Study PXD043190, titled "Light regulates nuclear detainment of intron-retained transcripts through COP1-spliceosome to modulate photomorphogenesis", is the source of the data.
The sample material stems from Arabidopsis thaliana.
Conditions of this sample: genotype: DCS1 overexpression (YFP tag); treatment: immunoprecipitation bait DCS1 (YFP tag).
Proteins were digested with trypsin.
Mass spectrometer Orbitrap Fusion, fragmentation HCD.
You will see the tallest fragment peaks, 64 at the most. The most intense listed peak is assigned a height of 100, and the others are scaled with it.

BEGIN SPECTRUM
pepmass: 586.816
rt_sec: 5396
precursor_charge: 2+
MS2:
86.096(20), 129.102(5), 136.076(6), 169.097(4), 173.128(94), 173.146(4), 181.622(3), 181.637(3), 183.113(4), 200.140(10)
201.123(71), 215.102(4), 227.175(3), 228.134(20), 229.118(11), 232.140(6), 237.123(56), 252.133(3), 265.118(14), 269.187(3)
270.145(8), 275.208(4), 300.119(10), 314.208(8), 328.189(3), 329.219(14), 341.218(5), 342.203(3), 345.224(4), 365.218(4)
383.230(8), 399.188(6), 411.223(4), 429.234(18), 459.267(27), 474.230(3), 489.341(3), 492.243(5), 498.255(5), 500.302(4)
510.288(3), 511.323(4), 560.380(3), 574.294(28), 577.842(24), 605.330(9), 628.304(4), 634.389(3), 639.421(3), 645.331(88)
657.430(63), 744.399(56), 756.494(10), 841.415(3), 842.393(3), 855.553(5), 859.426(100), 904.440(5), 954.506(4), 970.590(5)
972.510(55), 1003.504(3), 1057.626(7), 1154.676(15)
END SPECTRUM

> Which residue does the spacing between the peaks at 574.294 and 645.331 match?
It works out to 71.037, which fits alanine (A) (residue mass 71.037).

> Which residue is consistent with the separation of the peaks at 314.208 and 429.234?
Gap of 115.026 observed, consistent with residue mass 115.027 for aspartate (D).

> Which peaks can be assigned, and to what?
232.140 y(2), 345.224 y(3), 459.267 y(4), 574.294 y(5), 645.331 y(6), 744.399 y(7), 859.426 y(8), 972.510 y(9), 201.123 b(2), 314.208 b(3), 429.234 b(4), 628.304 y(6)-NH3, 841.415 y(8)-H2O, 842.393 y(8)-NH3, 954.506 y(9)-H2O, 183.113 b(2)-H2O, 411.223 b(4)-H2O, 510.288 b(5)-H2O, 173.128 a(2), 200.140 int NL-CO, 215.102 int DV, 227.175 int LL, 228.134 int NL, 229.118 int LD, 328.189 int LDV, 342.203 int LLD, 86.096 imm. L/I

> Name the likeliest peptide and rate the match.
SLLDVADNLGR, probability 99%
Looks chimeric with: TYLNLPSDVVPATLKK, 3+, precursor 587.00. Ions: 265.118 b(2), 275.208 y(2), 489.341 y(4), 492.243 b(4), 560.380 y(5), 605.330 b(5), 657.430 y(6), 756.494 y(7), 904.440 b(8), 970.590 y(9), 1003.504 b(9), 1057.626 y(10), 1154.676 y(11)